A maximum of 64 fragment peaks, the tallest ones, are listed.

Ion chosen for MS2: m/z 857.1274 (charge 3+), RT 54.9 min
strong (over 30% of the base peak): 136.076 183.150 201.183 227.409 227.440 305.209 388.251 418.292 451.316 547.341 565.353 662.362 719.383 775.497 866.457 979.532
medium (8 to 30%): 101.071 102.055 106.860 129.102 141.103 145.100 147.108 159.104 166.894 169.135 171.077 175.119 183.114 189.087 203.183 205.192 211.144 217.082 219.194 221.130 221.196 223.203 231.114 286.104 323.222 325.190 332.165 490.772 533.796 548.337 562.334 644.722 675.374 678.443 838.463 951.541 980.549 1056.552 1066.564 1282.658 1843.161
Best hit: (+304.21)-IEN(+0.98)GFLSESTFTYPLNK(+304.21) (secure)
Modified residues: an iTRAQ 8-plex tag on the N-terminus, deamidation on N3 and an iTRAQ 8-plex tag on K17; Precursor error: +1.2 ppm; Intensity explained: 58%; Bond coverage: 12 of 16; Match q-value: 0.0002; Residues the ladder does not order: E8-S9, T10-Y13
Identified fragments:
mz,ion
451.316,y1+
565.353,y2+
678.443,y3+
775.497,y4+
388.251,y4++
418.292,b1+
547.341,b2+
662.362,b3+
719.383,b4+
866.457,b5+
979.532,b6+
1066.564,b7+
1282.658,b9+
548.337,y2-NH3+
951.541,a6+
171.077,int(ST-H2O)
189.087,int(ST)
211.144,int(PL)
217.082,int(SE)
102.055,immonium E
136.076,immonium Y
305.209,whole tag

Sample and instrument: Sample from Capra hircus. Enzyme used for proteolysis: trypsin. Acquisition was done on Q Exactive HF.